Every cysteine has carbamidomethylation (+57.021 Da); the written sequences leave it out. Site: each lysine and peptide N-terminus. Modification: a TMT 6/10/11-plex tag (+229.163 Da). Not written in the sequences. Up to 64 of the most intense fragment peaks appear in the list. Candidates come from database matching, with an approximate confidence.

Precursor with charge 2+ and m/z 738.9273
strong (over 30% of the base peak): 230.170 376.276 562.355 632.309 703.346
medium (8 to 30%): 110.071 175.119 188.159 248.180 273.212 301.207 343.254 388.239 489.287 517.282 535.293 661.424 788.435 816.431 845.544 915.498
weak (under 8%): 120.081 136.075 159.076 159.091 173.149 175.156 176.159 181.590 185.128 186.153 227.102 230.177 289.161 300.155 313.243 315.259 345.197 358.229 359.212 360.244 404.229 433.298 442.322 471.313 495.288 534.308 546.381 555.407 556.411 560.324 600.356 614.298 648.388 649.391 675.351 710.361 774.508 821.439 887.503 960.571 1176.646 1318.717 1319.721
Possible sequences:
* ASEN[Deamidated]AIVWK, high, 99%
Monoisotopic mass: 1475.8390 Da | Precursor mass error: +0.7 ppm | Intensity explained: 72% | Bonds covered: 8 of 8 | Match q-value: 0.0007 | Species: Sus scrofa | Observed mass: 1475.840 Da | Order not shown by the fragments: none
Annotation: 230.170: cleaved tag; 632.309: b4; 376.276: y1; 562.355: y2; 703.346: b5; 845.544: y5; 301.207: b1; 661.424: y3; 816.431: b6; 517.282: b3; 273.212: a1; 388.239: b2; 489.287: a3; 915.498: b7; 788.435: a6; 159.091: W immonium; 774.508: y4; 960.571: y6; 675.351: a5; 360.244: a2; 887.503: a7; 614.298: b4-H2O; 300.155: int(N[Deamidated]AI); 1176.646: y8; 185.128: int(AI)

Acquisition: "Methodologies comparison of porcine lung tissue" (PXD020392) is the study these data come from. Sample from Sus scrofa domesticus. Conditions of this sample: material: lung tissue; tmt mix: control and hydrogen sulfide inhalation lung samples; fraction: fraction 4. Digestion was done with trypsin. Fragmentation: HCD; instrument: Orbitrap Fusion Lumos.